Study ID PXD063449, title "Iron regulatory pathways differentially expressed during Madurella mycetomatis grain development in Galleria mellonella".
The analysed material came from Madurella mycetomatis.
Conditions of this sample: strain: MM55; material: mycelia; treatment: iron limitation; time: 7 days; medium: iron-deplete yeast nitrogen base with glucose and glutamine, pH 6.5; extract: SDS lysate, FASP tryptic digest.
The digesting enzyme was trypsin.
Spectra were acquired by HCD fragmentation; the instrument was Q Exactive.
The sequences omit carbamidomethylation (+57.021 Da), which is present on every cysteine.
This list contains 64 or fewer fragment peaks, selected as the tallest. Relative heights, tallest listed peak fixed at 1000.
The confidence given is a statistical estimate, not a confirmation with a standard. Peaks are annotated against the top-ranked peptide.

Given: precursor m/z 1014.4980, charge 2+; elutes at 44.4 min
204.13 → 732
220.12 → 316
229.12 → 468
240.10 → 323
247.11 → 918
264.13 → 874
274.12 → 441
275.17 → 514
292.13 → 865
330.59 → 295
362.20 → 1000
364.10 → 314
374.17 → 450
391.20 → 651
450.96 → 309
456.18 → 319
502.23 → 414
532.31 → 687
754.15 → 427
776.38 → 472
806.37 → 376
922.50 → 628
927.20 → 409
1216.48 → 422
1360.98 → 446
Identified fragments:
- 204.13: y2
- 229.12: int VE
- 264.13: a2
- 274.12: b2-H2O
- 275.17: y3
- 292.13: b2
- 362.20: y4
- 374.17: b3-NH3
- 391.20: b3
- 502.23: b4-H2O
- 532.31: y6
- 922.50: y9
Assignment: QYVEQSELEKFDGISAGK (good)
Intensity explained: 59%
Bond coverage: 7 of 17
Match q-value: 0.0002
From protein: Hydroxymethylglutaryl-CoA synthase (MMYC01_206397, A0A175W068)
Residues: 20-37
Organism: Madurella mycetomatis
Precursor neutral mass: 2026.981 Da
Order taken from the database: Q1-Y2, E4-E9, K10-D12, G13-I14, G17-K18